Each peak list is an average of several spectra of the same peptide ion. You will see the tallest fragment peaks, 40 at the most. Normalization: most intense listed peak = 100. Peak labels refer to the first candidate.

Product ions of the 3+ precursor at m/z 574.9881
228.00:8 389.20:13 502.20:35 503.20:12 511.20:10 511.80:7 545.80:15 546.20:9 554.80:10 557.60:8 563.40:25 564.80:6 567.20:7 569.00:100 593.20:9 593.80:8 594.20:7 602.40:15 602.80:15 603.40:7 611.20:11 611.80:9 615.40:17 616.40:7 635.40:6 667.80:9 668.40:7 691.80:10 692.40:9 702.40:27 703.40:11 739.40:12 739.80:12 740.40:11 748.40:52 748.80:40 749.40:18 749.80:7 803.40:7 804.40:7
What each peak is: 389.20 = y(3) +NQK, 502.20 = y(4) +L, 615.40 = y(5) +L, 702.40 = y(6) +S, 635.40 = y(11)++, 691.80 = y(12)++ +L, 748.40 = y(13)++ +L, 228.00 = b(2) +VQ, 511.20 = b(9)++, 554.80 = b(10)++ +S, 611.20 = b(11)++ +L, 667.80 = b(12)++ +L, 545.80 = b(10)-H2O++, 602.40 = b(11)-H2O++, 563.40 = a(5), 569.00 = p-H2O+++, 503.20 = y(4) 13C, 616.40 = y(5) 13C, 703.40 = y(6) 13C
Call: VQLLHSQNTSLLNQK (prob. 99%)
PTMs: none
Formula: C74H127N23O24
Bonds covered: 7 of 14
Residues whose order the peaks leave open: V1-Q2, H5-T9, N13-K15

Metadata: The sample under study is from Danio rerio. Fragmentation mode: CID. Fragment m/z values are accurate only to about 0.5.